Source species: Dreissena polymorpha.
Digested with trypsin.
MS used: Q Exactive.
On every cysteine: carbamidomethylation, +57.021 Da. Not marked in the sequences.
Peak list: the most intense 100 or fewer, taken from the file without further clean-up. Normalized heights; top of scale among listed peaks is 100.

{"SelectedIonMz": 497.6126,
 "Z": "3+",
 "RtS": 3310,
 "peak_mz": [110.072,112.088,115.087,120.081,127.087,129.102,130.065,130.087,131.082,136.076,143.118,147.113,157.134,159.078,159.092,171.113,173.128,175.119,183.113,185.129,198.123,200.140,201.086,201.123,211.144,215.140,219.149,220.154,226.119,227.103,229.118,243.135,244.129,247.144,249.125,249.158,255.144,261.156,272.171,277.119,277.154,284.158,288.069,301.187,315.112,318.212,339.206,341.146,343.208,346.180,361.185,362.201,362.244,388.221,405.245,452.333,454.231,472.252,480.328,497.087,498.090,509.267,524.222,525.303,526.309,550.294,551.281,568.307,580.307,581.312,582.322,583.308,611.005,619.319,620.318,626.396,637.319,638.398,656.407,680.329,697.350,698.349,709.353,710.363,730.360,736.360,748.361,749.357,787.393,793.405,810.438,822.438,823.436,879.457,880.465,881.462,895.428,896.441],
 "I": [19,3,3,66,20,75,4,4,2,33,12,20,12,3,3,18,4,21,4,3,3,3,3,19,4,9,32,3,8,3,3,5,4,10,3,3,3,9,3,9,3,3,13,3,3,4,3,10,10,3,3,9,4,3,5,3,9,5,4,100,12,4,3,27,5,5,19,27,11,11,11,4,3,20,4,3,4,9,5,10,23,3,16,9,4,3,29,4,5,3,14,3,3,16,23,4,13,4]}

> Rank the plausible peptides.
DLKPENLLYSK[Carbamyl]K
Estimated probability: 90%
Competing matches: none in contention

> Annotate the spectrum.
{"129.10": "y1-H2O", "130.09": "y1-NH3", "136.08": "Y immonium", "147.11": "y1", "201.12": "a2", "229.12": "b2", "301.19": "y2-NH3", "318.21": "y2", "339.21": "b3-H2O", "341.15": "internal PEN", "388.22": "y3-NH3", "405.25": "y3", "454.23": "internal PENL", "550.29": "y4-H2O", "551.28": "y4-NH3", "568.31": "y4", "583.31": "b5", "680.33": "b6-NH3", "697.35": "b6", "698.35": "b6 13C", "793.41": "b7-NH3", "810.44": "b7"}

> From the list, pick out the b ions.
b2, b5, b6 and b7.

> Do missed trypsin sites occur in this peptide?
The peptide contains none.